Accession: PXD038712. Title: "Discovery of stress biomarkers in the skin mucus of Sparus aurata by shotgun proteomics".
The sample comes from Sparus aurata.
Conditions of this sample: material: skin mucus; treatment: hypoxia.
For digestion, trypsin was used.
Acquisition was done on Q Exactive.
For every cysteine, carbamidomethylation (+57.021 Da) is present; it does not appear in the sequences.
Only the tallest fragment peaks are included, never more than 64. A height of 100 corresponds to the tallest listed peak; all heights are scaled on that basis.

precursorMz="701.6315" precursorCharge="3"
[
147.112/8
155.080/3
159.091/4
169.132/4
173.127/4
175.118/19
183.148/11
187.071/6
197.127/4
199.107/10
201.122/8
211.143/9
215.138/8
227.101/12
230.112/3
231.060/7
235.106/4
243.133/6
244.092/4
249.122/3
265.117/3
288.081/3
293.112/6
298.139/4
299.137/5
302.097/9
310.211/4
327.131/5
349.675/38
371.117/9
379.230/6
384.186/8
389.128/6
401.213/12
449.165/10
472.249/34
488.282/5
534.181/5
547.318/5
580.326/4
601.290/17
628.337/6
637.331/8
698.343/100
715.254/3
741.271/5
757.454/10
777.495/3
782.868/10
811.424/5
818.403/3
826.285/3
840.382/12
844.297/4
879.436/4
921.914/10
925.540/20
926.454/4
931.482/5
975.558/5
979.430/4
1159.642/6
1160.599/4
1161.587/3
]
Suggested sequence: DDGTYYEFGEDIPEAPER
Posterior probability: 99%
PTMs: none; Elemental formula: C92H127N21O36; Monoisotopic mass: 2101.8753 Da; Error: -1.2 ppm; Protein match: Asparagine--tRNA ligase, cytoplasmic (NARS1, A0A671V220); Taxon: Sparus aurata
Peak annotations: 175.118 (y1), 183.148 (internal IP-CO), 187.071 (internal GE), 199.107 (internal PE-CO), 211.143 (internal IP), 227.101 (internal PE), 231.060 (b2), 265.117 (internal TY), 288.081 (b3), 293.112 (internal YE), 298.139 (internal PEA), 299.137 (internal YY-CO), 302.097 (internal GED), 327.131 (internal YY), 349.675 (y6++), 371.117 (b4-H2O), 384.186 (y3-NH3), 389.128 (b4), 401.213 (y3), 449.165 (internal FGED), 472.249 (y4), 534.181 (b5-H2O), 601.290 (y5), 698.343 (y6), 715.254 (b6), 811.424 (y7), 826.285 (b7-H2O), 844.297 (b7), 926.454 (y8)